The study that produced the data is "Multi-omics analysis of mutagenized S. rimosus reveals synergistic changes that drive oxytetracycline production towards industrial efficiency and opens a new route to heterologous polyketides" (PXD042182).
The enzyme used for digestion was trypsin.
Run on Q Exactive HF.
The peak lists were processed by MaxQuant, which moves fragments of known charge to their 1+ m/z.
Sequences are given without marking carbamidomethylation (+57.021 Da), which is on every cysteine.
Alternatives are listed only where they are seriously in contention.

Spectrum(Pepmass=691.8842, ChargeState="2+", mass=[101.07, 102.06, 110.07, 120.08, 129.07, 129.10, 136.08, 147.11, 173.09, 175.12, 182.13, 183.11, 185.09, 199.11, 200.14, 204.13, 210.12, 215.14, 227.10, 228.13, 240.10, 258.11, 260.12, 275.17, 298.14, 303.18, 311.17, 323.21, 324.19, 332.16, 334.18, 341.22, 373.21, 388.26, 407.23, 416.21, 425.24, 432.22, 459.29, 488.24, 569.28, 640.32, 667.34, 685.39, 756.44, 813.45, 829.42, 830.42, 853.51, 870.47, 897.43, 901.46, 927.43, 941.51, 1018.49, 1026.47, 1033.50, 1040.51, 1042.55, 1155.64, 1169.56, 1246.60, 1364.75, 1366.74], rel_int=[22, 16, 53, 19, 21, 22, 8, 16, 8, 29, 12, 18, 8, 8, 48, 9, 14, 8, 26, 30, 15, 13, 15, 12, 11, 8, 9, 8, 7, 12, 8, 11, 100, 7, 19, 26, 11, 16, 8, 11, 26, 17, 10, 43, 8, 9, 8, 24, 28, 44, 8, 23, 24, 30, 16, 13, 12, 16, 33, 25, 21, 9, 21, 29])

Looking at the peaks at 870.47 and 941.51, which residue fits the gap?
It works out to 71.04, which fits alanine (A) (residue mass 71.04).

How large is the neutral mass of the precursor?
A neutral mass of 1381.754 Da follows from (m/z − 1.00728) × 2.

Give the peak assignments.
* 200.14 = a2
* 870.47 = y10
* 685.39 = y7
* 1042.55 = y12
* 228.13 = b2
* 941.51 = y11
* 1155.64 = y13
* 129.10 = y1-H2O
* 101.07 = a1
* 407.23 = y9++
* 102.06 = immonium E
* 147.11 = y1
* 210.12 = b2-H2O
* 275.17 = y3
* 298.14 = int(APE)
* 341.22 = b3
* 425.24 = b4-NH3
* 813.45 = y9
* 204.13 = y2
* 459.29 = y5
* 323.21 = b3-H2O
* 388.26 = y4
* 324.19 = b3-NH3

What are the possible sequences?
QVLTAGGAPEALAGK
Probability: 0.99
Other possibilities: none

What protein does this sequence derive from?
Exonuclease V subunit alpha (SRIMR7_33185, A0ABY3ZA34), residues 208 to 222.

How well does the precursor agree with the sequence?
Expected m/z 691.8855; deviation -1.9 ppm.

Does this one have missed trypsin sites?
None were missed.